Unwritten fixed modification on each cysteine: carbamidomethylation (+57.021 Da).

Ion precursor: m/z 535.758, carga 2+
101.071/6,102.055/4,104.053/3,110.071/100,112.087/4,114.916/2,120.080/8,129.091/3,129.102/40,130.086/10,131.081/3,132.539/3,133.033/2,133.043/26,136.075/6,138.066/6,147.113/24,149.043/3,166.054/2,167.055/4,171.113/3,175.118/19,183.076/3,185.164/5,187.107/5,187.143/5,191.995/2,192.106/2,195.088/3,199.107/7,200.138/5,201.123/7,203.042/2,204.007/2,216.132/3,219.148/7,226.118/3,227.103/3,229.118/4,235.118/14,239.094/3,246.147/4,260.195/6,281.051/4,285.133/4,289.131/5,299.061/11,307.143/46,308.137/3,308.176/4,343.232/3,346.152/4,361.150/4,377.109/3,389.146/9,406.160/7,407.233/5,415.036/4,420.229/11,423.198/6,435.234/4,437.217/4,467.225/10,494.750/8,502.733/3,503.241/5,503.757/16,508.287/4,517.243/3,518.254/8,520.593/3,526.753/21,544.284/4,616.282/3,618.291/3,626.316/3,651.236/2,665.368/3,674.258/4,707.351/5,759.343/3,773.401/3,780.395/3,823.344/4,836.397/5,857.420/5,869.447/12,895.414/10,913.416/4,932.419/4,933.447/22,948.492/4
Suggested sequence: HPEYHM(ox)IK
Match probability: 0.99
Formula: C48H71N13O13S
Theoretical neutral mass: 1069.5015 Da
Intensity explained: 46%
From protein: Large ribosomal subunit protein bL31 (rpmE, Q1MC25)
Organism: Rhizobium johnstonii
Termini: one end was not made by the enzyme
Order not shown by the fragments: none
Fragment ions:
- Imm-E, 102.055
- Imm-M, 104.053
- Imm-H, 110.071
- y1-H2O, 129.102
- y1-NH3, 130.086
- Imm-Y, 136.075
- y1, 147.113
- b2, 235.118
- y2, 260.195
- y3-CH4SO, 343.232
- b3-H2O, 346.152
- b6++, 406.160
- y3, 407.233
- y7++, 467.225
- precursor-CH4SO++, 503.757
- precursor-H2O++, 526.753
- y4, 544.284
- int. PEYHM(ox), 674.258
- y5, 707.351
- y6, 836.397
- y7-CH4SO, 869.447
- y7, 933.447

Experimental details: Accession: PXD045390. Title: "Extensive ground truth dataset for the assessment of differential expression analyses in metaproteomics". Cleavage enzyme: trypsin. Spectra from Orbitrap Exploris 480, fragmentation method HCD.